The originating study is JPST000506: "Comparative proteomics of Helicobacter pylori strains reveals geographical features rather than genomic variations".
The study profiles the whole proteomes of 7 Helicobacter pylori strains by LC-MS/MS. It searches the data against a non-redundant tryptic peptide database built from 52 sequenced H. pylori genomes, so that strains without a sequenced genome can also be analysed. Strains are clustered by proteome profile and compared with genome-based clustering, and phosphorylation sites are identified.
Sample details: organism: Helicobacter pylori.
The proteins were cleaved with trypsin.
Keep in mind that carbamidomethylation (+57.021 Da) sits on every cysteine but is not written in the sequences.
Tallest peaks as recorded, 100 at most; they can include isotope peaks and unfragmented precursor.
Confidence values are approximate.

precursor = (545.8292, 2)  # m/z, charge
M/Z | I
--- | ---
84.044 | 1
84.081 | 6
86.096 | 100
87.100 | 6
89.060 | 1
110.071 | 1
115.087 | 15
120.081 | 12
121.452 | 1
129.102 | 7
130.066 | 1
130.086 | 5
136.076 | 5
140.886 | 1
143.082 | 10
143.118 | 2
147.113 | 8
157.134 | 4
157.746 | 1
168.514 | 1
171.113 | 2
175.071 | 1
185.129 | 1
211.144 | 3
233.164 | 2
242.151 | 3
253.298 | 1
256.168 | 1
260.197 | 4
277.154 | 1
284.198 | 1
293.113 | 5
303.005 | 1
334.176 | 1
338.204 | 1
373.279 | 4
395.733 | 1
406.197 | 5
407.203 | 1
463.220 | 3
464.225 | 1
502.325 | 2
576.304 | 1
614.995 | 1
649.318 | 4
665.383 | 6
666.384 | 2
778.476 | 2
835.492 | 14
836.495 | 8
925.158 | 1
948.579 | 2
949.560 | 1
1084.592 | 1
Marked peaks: {"147.11": "y1 +K", "260.20": "y2 +L", "373.28": "y3 +L", "502.33": "y4 +E", "665.38": "y5 +Y", "778.48": "y6 +L", "835.49": "y7 +G", "948.58": "y8 +L", "143.08": "b2 +AA", "256.17": "b3 +L", "129.10": "y1-H2O", "130.09": "y1-NH3", "115.09": "a2", "143.12": "int(LG-CO)", "157.13": "int(AL-CO)", "171.11": "int(LG)", "185.13": "int(AL)", "242.15": "int(ALG)", "277.15": "int(LY)", "284.20": "int(LGL)", "293.11": "int(YE)", "334.18": "int(GLY)", "406.20": "int(LYE)", "463.22": "int(GLYE)", "84.04": "Imm-E-H2O", "84.08": "Imm-K-NH3", "86.10": "Imm-L/I", "136.08": "Imm-Y", "87.10": "Imm-L/I isotope", "407.20": "int(LYE) isotope", "464.23": "int(GLYE) isotope", "666.38": "y5 isotope", "836.50": "y7 isotope"}
Match: AALGLYELLK
ID confidence: very high
Mass error: +0.4 ppm; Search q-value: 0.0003; Observed mass: 1089.644 Da; Stretches of unproven order: none